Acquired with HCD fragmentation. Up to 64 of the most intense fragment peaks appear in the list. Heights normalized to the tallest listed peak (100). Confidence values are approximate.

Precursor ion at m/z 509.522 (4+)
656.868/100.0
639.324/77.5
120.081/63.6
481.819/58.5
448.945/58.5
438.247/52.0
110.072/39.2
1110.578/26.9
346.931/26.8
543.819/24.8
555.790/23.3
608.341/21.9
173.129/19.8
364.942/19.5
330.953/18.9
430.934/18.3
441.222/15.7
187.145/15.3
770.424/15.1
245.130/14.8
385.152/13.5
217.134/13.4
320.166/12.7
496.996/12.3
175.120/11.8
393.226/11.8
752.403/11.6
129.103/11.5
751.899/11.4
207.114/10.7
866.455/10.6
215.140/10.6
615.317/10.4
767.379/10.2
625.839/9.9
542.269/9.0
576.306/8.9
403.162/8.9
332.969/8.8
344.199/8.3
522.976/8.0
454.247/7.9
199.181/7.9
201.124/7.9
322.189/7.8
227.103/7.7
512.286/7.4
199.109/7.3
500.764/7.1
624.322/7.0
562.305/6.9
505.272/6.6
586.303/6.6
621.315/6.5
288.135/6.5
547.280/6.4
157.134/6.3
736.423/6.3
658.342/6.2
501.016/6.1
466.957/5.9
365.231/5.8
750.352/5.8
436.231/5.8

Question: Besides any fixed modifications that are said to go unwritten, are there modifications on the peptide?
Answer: No modifications to list.

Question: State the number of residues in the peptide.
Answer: It has 18 residues.

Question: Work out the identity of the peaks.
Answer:
m/z 110.072: immonium H
m/z 120.081: immonium F
m/z 175.120: y1
m/z 320.166: y5^2
m/z 322.189: int. ALH
m/z 344.199: int. PFV
m/z 393.226: int. AALH
m/z 403.162: b4-NH3
m/z 441.222: y3
m/z 454.247: y11^3
m/z 542.269: y4
m/z 547.280: y9-NH3^2
m/z 555.790: y9^2
m/z 576.306: b11-H2O^2
m/z 586.303: b6-H2O
m/z 615.317: y10-H2O^2
m/z 621.315: y5-H2O
m/z 624.322: y10^2
m/z 625.839: b12-H2O^2
m/z 639.324: y5
m/z 750.352: y6-NH3
m/z 751.899: y13^2
m/z 752.403: y13^2 13C
m/z 767.379: y6
m/z 770.424: b8-H2O
m/z 866.455: y7
m/z 1110.578: y9

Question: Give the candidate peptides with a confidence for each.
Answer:
1. QGFSLAALHPFVQPTHER, probability 0.99

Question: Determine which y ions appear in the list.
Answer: y1, y3, y4, y5, y6, y7, y9, y10, y11 and y13.

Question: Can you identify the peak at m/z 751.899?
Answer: The peak at m/z 751.899 belongs to y13^2, i.e. the last 13 residues (AALHPFVQPTHER), charge 2+.

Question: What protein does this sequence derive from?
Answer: Raftlin (RFTN1, Q14699), residues 75 to 92.